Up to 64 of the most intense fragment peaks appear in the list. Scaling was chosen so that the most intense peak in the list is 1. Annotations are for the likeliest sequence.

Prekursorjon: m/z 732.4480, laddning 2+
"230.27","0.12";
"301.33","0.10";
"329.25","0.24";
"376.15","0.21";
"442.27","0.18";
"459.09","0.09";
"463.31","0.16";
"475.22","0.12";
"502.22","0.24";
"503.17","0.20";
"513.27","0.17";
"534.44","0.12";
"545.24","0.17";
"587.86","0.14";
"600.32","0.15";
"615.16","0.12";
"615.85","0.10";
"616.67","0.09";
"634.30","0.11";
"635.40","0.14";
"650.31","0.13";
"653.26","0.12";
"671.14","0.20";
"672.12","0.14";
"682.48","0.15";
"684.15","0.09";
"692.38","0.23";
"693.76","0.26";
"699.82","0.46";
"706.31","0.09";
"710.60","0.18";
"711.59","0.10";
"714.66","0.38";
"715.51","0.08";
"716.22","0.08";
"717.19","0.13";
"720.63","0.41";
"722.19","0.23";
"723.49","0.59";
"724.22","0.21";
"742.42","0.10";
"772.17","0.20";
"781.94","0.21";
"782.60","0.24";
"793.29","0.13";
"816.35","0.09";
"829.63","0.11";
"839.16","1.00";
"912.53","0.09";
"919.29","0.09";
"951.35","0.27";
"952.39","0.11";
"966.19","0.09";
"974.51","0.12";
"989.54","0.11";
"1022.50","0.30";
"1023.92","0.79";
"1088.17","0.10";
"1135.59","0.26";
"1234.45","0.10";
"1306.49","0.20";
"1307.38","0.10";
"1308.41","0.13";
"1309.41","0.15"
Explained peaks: 329.25 = b1; 376.15 = y1; 442.27 = b2; 463.31 = y2; 513.27 = b3; 600.32 = b4; 635.40 = y4; 653.26 = b5-H2O; 723.49 = prec-H2O 2+; 742.42 = b6; 793.29 = y6; 912.53 = b8-H2O; 951.35 = y8; 952.39 = y8 M+1; 1022.50 = y9; 1135.59 = y10
Rank 1: [TMT6plex]-VLASAASTASK[TMT6plex] (confidence 99%)
Modifications: a TMT 6/10/11-plex tag on the N-terminus and a TMT 6/10/11-plex tag on K11 | Calculated monoisotopic mass: 1462.8761 Da | Error: +3.7 ppm | Matched intensity: 26% | Bonds covered: 9 of 10 | Source protein: Solute carrier organic anion transporter family member 2B1 (Slco2b1, Q8BXB6) | Location: 306-316 | Taxon: Mus musculus

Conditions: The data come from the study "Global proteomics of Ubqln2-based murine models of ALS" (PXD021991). Species in the dataset: Homo sapiens and Mus musculus. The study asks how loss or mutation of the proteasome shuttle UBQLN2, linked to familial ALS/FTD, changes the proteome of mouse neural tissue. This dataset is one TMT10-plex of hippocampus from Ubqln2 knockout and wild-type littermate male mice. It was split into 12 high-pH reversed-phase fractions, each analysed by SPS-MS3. Conditions of this sample: material: hippocampus; tmt channels: Ubqln2 knockout and wild type littermates mixed; method: TMT10-plex SPS-MS3, Orbitrap Fusion; fraction: 4. The proteins underwent trypsin digestion. The experiment used CID for fragmentation. Fragment masses are of low resolution, good to about 0.5 m/z.